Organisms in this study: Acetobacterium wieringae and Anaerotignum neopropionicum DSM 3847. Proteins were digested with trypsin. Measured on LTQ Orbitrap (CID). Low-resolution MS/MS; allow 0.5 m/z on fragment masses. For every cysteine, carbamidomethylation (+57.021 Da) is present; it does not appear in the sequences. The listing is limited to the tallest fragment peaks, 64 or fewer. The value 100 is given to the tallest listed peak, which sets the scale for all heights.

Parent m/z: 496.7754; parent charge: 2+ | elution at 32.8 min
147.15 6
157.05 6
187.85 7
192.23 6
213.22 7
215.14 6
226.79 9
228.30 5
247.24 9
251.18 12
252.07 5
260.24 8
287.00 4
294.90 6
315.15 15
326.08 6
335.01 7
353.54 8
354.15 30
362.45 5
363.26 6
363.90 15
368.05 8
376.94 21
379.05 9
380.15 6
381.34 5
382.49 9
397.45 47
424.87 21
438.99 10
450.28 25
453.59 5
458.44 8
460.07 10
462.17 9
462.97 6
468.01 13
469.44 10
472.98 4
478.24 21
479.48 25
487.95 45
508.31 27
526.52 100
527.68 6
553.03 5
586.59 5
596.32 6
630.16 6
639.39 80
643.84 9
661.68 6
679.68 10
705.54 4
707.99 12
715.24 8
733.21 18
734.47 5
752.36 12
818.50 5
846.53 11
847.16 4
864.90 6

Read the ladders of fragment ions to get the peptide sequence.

A precursor at m/z 496.7754 with charge 2+ means a neutral mass of 991.536 Da.

Starting from water plus a proton (19.018), the y series reads from the C-terminus:
y1 147.15: +128.13 = K/Q
y2 260.24: +113.09 = L/I
y3 397.45: +137.21 = H
y4 526.52: +129.07 = E
y5 639.39: +112.87 = L/I
y6 752.36: +112.97 = L/I
Spacing between the final y ion and MH+: 240.18 = an open gap

Here is the b series, read from the N-terminus and starting from a proton (1.007):
b 354.15: +353.14 = an open gap
b 596.32: +242.17 = a mass that would fit E + L/I, or K/Q + N
b 733.21: +136.89 = H
b 846.53: +113.32 = L/I
Beyond the last b ion, up to the whole peptide (MH+, less water): 128.00 = K/Q

Reading, N- to C-terminus: (240.18 Da)LLEHL(K/Q) (unresolved stretches are given as masses). L stands for leucine or isoleucine, which have the same mass.

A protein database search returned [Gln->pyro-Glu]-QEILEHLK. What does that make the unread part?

The gap of 240.18 is [Gln->pyro-Glu]-QE, calculated 240.075.
The peptide's calculated mass is 991.534 Da.

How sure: near certain
Fragment annotation: [(526.52, "y(4)"), (639.39, "y(5)"), (397.45, "y(3)"), (487.95, "prec-H2O 2+"), (354.15, "b(3)"), (508.31, "y(4)-H2O"), (450.28, "b(4)-NH3"), (376.94, "y(6) 2+"), (733.21, "b(6)"), (752.36, "y(6)"), (846.53, "b(7)"), (715.24, "b(6)-H2O"), (260.24, "y(2)"), (213.22, "a(2)"), (147.15, "y(1)"), (527.68, "y(4) M+1"), (326.08, "a(3)"), (596.32, "b(5)"), (734.47, "y(6)-H2O")]